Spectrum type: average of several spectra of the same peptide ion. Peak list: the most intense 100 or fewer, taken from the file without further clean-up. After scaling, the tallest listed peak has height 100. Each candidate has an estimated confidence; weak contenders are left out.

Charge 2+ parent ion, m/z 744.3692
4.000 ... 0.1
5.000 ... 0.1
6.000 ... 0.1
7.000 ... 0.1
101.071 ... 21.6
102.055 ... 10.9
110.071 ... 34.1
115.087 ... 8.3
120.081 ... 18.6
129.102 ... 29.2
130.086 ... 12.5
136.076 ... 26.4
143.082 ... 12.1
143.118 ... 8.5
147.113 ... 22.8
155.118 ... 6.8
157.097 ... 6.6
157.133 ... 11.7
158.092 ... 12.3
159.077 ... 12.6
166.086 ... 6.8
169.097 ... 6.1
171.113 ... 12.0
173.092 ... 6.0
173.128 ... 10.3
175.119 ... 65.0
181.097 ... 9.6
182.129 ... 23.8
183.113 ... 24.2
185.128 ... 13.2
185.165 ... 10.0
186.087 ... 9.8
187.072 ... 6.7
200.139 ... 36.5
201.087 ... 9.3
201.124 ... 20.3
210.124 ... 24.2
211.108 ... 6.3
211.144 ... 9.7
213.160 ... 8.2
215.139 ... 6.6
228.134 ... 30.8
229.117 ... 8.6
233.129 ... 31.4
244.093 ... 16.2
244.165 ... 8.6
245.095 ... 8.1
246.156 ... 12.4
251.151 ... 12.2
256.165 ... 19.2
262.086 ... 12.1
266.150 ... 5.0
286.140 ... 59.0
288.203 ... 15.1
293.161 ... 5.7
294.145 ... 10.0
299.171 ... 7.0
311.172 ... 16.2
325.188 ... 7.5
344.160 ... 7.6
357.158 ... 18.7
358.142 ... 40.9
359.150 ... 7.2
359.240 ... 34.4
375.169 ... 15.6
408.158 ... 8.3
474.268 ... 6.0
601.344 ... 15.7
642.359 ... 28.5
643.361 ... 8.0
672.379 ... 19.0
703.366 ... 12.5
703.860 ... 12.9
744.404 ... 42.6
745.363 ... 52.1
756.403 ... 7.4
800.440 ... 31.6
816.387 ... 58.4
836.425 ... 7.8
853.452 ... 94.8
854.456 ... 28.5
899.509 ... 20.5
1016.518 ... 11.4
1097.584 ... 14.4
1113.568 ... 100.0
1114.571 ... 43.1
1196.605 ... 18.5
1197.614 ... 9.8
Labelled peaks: 175.119 -> y1 +R, 246.156 -> y2 +A, 359.240 -> y3 +I, 474.268 -> y4 +D, 642.359 -> y6 +PA, 756.403 -> y7 +N, 853.452 -> y8 +P, 1016.518 -> y9 +Y, 1113.568 -> y10 +P, 228.134 -> b2 +QV, 375.169 -> b3 +M(ox), 158.092 -> y1-NH3, 836.425 -> y8-NH3, 1196.605 -> y11-CH4SO, 210.124 -> b2-H2O, 211.108 -> b2-NH3, 311.172 -> b3-CH4SO, 357.158 -> b3-H2O, 358.142 -> b3-NH3, 101.071 -> a1, 200.139 -> a2, 157.133 -> internal IA-CO, 159.077 -> internal AD-CO, 169.097 -> internal PA, 185.128 -> internal IA, 187.072 -> internal AD, 201.124 -> internal DI-CO, 229.117 -> internal DI, 245.095 -> internal M(ox)P, 344.160 -> internal VM(ox)P, 408.158 -> internal M(ox)PY, 136.076 -> immonium Y, 359.150 -> b3-NH3 13C, 643.361 -> y6 13C, 854.456 -> y8 13C, 1114.571 -> y10 13C, 1197.614 -> y11-CH4SO 13C
Putative peptide: QVM(ox)PYPNPADIAR
Confidence: almost certain
Modifications: oxidation on M3
Calculated monoisotopic mass: 1486.7238 Da
Share of listed intensity explained: 51%
From protein: Dipeptide-binding protein (dppA, P23847)

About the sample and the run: Species sampled: Escherichia coli. Dissociation method: HCD.